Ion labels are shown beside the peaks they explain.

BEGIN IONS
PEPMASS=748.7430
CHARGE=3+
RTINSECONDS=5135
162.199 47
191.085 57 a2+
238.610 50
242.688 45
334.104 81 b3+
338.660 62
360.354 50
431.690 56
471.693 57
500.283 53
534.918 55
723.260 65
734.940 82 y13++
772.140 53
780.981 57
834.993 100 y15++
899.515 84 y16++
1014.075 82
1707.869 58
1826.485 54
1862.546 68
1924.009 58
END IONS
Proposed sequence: SMDLETVTLEDALKLLSLPR (weak, 60%)

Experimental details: Sample from Mycolicibacterium smegmatis. Sample conditions: material: cells; genotype: CarD-FLAG; treatment: anhydrotetracycline induction; dose: 1 ng/mL anhydrotetracycline; time: exponential phase (6 h); medium: Middlebrook 7H9 with 0.2% glycerol and 0.05% Tween 80; extract: anti-FLAG immunoprecipitation eluate. The protease here was trypsin. Instrument: Orbitrap Fusion Lumos; fragmentation: HCD.